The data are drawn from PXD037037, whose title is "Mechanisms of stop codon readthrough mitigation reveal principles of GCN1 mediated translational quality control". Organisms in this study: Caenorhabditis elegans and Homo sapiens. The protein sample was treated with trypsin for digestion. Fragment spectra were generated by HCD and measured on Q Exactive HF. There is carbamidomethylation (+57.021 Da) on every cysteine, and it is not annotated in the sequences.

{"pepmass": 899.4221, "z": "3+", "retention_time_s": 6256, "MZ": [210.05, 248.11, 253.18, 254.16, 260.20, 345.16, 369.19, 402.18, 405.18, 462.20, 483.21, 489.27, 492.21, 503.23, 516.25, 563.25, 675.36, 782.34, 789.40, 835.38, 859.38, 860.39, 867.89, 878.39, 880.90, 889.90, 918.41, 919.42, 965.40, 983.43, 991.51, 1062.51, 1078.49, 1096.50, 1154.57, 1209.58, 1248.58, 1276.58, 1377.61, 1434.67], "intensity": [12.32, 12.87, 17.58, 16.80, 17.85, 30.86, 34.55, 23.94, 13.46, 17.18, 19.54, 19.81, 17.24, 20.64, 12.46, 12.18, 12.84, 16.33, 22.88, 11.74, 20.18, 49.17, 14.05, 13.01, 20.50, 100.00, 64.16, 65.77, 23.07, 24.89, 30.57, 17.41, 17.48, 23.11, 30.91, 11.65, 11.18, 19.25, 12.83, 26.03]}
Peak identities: 260.20 = y2, 489.27 = y4, 675.36 = y6, 789.40 = y7, 991.51 = y9, 1154.57 = y10, 782.34 = b7, 983.43 = b9, 492.21 = b9++, 1096.50 = b10, 1209.58 = b11, 878.39 = b8-H2O, 965.40 = b9-H2O, 483.21 = b9-H2O++, 1078.49 = b10-H2O
Possible peptides:
#1 NSLHDNTNSLIDAM[Oxidation]YTTNSVNDLK 90%
Chemical formula: C111H178N32O44S; Precursor error: +1.8 ppm; Explained intensity: 31%; Bonds covered: 10 of 23; Precursor neutral mass: 2695.244 Da; Order taken from the database: N1-T7, N8-S9, D12-M14, S19-V20, N21-D22, L23-K24